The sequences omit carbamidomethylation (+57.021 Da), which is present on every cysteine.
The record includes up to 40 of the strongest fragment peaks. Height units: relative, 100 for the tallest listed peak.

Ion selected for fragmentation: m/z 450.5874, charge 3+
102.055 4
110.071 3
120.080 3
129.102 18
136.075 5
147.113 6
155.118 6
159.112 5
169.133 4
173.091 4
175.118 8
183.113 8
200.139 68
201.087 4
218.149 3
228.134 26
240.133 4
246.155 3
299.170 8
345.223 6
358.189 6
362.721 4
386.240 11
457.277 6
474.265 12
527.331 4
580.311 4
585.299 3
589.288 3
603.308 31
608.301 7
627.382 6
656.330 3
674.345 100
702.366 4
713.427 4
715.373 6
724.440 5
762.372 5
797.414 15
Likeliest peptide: EDGKPVPGIAPAAK - 90%
Molecular formula: C60H100N16O19; Theoretical neutral mass: 1348.7351 Da; Mass error: +3.9 ppm; Backbone bonds with an ion: 6 of 13; Neutral mass: 1348.740 Da; Order not fixed by the main ion series: E1-V6, G8-I9, P11-A12
Peak assignments:
102.055 4 a1
110.071 3 n/a
120.080 3 n/a
129.102 18 y1-H2O
136.075 5 n/a
147.113 6 y1
155.118 6 n/a
159.112 5 n/a
169.133 4 n/a
173.091 4 n/a
175.118 8 n/a
183.113 8 n/a
200.139 68 y2-H2O
201.087 4 n/a
218.149 3 y2
228.134 26 n/a
240.133 4 n/a
246.155 3 n/a
299.170 8 n/a
345.223 6 n/a
358.189 6 n/a
362.721 4 y8++
386.240 11 y4
457.277 6 y5
474.265 12 n/a
527.331 4 n/a
580.311 4 n/a
585.299 3 n/a
589.288 3 n/a
603.308 31 n/a
608.301 7 b6-H2O
627.382 6 y7
656.330 3 n/a
674.345 100 n/a
702.366 4 n/a
713.427 4 n/a
715.373 6 n/a
724.440 5 y8
762.372 5 b8-H2O
797.414 15 n/a
Looks chimeric with: NLAEEVAR (2+), giving y1 175.118, b2 228.134, y2 246.155, b3 299.170, y3 345.223, y4 474.265, y5 603.308, y6 674.345

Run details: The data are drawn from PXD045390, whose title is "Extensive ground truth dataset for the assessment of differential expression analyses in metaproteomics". The enzyme used for digestion was trypsin. Instrument and fragmentation method: Orbitrap Exploris 480, HCD.